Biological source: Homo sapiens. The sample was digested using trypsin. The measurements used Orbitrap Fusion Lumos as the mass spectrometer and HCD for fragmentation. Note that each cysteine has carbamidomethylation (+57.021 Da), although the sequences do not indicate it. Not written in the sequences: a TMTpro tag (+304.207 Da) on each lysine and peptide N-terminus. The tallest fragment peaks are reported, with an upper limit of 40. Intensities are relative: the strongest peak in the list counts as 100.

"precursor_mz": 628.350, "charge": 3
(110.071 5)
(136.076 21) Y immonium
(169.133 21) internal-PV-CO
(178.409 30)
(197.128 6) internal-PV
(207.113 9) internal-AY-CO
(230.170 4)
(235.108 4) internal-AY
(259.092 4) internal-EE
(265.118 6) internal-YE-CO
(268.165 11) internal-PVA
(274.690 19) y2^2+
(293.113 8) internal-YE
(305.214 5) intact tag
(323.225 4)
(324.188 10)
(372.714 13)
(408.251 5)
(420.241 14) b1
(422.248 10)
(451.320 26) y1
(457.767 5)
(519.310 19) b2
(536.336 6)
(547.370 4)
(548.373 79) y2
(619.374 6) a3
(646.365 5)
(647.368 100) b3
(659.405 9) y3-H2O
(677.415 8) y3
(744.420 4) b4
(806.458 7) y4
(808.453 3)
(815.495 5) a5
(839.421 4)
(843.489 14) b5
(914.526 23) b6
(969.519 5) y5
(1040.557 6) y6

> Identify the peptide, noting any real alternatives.
DVQPVAYEEPK (0.99)

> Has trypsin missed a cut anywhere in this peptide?
No missed cleavages.

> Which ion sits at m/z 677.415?
m/z 677.415 is assigned as y3, that is, the last 3 residues (EPK), charge 1+.

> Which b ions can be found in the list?
b1, b2, b3, b4, b5 and b6.

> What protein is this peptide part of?
Mothers against decapentaplegic homolog 5 (SMAD5, Q99717), residues 259 to 269.